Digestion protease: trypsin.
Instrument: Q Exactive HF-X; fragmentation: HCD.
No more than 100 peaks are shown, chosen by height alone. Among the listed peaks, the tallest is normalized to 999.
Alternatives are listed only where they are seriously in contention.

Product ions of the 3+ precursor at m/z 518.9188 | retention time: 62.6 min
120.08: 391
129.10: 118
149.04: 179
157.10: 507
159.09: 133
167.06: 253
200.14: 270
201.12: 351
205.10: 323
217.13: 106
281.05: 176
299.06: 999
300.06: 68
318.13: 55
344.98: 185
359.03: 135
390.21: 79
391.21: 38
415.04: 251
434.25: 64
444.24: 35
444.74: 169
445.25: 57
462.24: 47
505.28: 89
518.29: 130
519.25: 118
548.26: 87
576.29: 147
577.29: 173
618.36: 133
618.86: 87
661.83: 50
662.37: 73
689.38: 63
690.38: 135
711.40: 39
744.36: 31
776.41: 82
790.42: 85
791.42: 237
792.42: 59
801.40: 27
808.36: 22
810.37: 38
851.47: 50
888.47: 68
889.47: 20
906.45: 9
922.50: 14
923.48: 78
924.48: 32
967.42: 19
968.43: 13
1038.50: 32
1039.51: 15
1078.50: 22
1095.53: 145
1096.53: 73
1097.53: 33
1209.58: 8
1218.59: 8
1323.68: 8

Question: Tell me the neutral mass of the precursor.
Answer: The m/z less the proton mass (1.00728), all multiplied by 3, is 1553.735 Da.

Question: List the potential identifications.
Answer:
1) TMNLGDFNDIMRK - very high, 99%

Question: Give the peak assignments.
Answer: 120.08 F immonium, 129.10 y1-H2O, 205.10 a2, 434.25 y3, 462.24 y7++, 548.26 y9++, 661.83 y11++, 662.37 y5, 776.41 y6, 906.45 y7-NH3, 923.48 y7, 924.48 y7 13C, 1038.50 y8, 1039.51 y8 13C, 1078.50 y9-NH3, 1095.53 y9, 1096.53 y9 13C, 1097.53 y9 13C2

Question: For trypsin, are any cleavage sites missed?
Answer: Total missed: 1 (after R12).

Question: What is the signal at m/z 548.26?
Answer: For m/z 548.26, the assignment is y9++: the last 9 residues (GDFNDIMRK), charge 2+.

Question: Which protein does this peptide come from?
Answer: Trinucleotide repeat-containing gene 6B protein (Tnrc6b, Q8BKI2), residues 1131 to 1143.

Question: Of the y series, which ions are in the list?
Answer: y3, y5, y6, y7, y8, y9 and y11.